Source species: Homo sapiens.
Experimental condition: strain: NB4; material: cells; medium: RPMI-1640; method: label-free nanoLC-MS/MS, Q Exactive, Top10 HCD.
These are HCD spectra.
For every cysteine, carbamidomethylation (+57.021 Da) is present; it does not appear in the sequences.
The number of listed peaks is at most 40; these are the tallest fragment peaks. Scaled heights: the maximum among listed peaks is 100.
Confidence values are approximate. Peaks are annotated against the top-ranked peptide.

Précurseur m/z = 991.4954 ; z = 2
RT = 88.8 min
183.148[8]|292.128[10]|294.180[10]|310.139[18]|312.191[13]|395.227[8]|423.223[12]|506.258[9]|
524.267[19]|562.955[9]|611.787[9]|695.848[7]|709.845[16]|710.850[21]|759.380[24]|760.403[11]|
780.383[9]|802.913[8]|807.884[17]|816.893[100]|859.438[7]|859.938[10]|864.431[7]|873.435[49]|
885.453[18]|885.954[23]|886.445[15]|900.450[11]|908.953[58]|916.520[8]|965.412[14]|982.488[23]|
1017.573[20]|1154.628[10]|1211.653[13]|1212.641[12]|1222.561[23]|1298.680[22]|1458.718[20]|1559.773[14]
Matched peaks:
916.520,y8+
1017.573,y9+ +T
1154.628,y10+ +H
1211.653,y11+ +G
1298.680,y12+ +S
1458.718,y13+ +C
1559.773,y14+ +T
780.383,y14++
885.453,y16++ +PL
310.139,b3+ +[Gln->pyro-Glu]-QTP
423.223,b4+ +L
524.267,b5+ +T
965.412,b9+
1222.561,b11+ +TR
611.787,b11++
709.845,b13++ +PV
759.380,b14++ +V
816.893,b15++ +D
873.435,b16++ +L
908.953,b17++ +A
292.128,b3-H2O+
506.258,b5-H2O+
807.884,b15-H2O++
864.431,b16-H2O++
395.227,a4+
982.488,p-H2O++
294.180,TPL-H2O internal
312.191,TPL internal
885.954,y16++ isotope
Proposed sequence: [Gln->pyro-Glu]-QTPLTCSGHTRPVVDLAF (high)
Calculated mass: 1980.9727 Da
Precursor error: +1.8 ppm
Intensity explained: 83%
Cleavages seen: 15 of 17
Taxon: Homo sapiens
Observed mass: 1980.976 Da